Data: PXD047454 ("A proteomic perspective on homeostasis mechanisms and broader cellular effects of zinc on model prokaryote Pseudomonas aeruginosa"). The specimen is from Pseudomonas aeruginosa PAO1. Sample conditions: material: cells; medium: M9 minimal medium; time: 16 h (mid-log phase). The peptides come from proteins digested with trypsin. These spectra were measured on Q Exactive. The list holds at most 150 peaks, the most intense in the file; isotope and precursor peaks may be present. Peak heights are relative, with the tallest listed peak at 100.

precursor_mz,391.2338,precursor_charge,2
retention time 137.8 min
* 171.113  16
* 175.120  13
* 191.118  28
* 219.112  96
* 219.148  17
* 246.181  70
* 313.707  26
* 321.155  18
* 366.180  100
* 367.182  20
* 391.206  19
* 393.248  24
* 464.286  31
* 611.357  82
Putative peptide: GIFAFVK
Est. probability: 99%
Elemental formula: C40H60N8O8; Calculated monoisotopic mass: 780.4534 Da; Error: -0.5 ppm; Bonds covered: 4 of 6; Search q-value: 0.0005; Protein: Potassium binding protein Kbp (PA5178, Q9HU11); Residues: 2-8; Measured neutral mass: 780.453 Da; Order not shown by the fragments: G1-I2, V6-K7
Ion assignments: 171.113 [b2] | 191.118 [int(FA-CO)] | 219.112 [int(FA)] | 246.181 [y2] | 366.180 [int(FAF)] | 367.182 [int(FAF) isotope] | 393.248 [y3] | 464.286 [y4] | 611.357 [y5]